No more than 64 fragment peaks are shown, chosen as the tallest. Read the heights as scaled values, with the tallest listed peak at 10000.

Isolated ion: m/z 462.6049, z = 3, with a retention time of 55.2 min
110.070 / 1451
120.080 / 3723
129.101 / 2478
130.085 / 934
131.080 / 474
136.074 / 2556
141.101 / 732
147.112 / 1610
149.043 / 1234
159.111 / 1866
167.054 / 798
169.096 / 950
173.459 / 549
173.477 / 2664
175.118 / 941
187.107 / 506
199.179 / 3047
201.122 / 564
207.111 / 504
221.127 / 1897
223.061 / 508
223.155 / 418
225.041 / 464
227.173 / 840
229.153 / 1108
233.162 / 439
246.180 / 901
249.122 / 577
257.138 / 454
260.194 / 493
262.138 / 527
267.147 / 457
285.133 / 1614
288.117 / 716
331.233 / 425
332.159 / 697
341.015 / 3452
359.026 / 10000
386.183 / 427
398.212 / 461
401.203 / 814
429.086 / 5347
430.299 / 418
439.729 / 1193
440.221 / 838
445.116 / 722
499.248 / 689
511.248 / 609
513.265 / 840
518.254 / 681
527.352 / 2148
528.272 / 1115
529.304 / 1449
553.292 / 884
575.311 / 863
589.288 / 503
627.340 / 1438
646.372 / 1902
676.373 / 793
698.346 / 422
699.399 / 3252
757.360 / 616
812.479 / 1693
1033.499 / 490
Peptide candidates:
1) KEGVNVITDALVK | fairly confident
Modifications: none; Chemical formula: C61H108N16O20; Calculated monoisotopic mass: 1384.7926 Da; Precursor mass error: +0.2 ppm; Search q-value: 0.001; Neutral mass: 1384.793 Da; Order taken from the database: K1-N5, T8-D9, A10-L11
Assignments: y1 +K at 147.112; y2 +V at 246.180; y4 +AL at 430.299; y6 +TD at 646.372; b5 at 528.272; b6 +V at 627.340; y1-H2O at 129.101; y1-NH3 at 130.085; y2-NH3 at 229.153; b5-NH3 at 511.248
Another precursor seems to contribute: ILGDPVALK [z=2] - b2 at 227.173; y2 at 260.194; y3 at 331.233; y5 at 527.352; y7 at 699.399; y8 at 812.479

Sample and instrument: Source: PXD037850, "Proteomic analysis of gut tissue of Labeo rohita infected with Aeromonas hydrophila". Origin (species): Labeo rohita. Sample conditions: material: intestine tissue; treatment: vehicle (PBS injection); time: 48 hours post infection. Proteins were cut into peptides with trypsin. MS instrument: Orbitrap Fusion | fragmentation: HCD.